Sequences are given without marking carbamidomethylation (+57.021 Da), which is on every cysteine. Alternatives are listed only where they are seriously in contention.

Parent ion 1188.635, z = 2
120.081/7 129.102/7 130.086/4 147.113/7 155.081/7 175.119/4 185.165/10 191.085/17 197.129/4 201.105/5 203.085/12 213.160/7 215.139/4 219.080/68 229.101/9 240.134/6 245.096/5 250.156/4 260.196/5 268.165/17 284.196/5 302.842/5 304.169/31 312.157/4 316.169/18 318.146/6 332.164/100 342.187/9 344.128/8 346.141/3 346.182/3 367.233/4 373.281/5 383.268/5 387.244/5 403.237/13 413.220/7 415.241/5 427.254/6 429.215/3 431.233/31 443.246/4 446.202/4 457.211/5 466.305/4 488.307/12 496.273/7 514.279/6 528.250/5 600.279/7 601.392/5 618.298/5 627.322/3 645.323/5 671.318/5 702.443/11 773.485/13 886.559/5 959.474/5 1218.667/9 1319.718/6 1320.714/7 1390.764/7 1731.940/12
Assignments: 147.113 y1, 260.196 y2, 373.281 y3, 488.307 y4, 601.392 y5, 702.443 y6, 773.485 y7, 886.559 y8, 1218.667 y12, 1319.718 y13, 1390.764 y14, 1731.940 y17, 219.080 b2, 332.164 b3, 431.233 b4, 645.323 b6, 129.102 y1-H2O, 130.086 y1-NH3, 155.081 b2-CH4SO, 268.165 b3-CH4SO, 367.233 b4-CH4SO, 413.220 b4-H2O, 466.305 b5-CH4SO, 627.322 b6-H2O, 191.085 a2, 304.169 a3, 403.237 a4, 185.165 LV-CO internal, 197.129 TI-H2O internal, 201.105 PM-CO internal, 213.160 LV internal, 215.139 TI internal, 229.101 PM internal, 284.196 ALV internal, 312.157 VDP internal, 316.169 MLA internal, 342.187 PML internal, 344.128 DPM internal, 383.268 ALVV internal, 427.254 LVVD internal, 457.211 DPML internal, 1320.714 y13 isotope
First choice: M(ox)ALVVDPMLATGGSMIATIDLLK
Reliability: 99%
Could also be: none
Mods: oxidation on M1 | Share of listed intensity explained: 82% | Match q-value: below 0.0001 | Neutral mass: 2375.255 Da | Stretches of unproven order: M1-A2, V5-D6, P7-L9, G12-M15

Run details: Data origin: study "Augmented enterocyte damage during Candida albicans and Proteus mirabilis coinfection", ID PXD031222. The study's record names Candida albicans and Proteus mirabilis HI4320. The study asks why coinfection of enterocytes with Candida albicans and Proteus mirabilis causes more host cell damage than either microbe alone. For proteomics, P. mirabilis was grown in plain cell culture medium (KBM) or in Candida-conditioned KBM (CCM) for 5 h. Bacterial pellets (proteome) and supernatants (secretome) were analysed to compare hemolysin HpmA abundance. Sample conditions: strain: HI4320; medium: KBM cell culture medium; treatment: none (unconditioned medium); time: 5 h. Enzyme: trypsin. The peptides were measured on Q Exactive HF.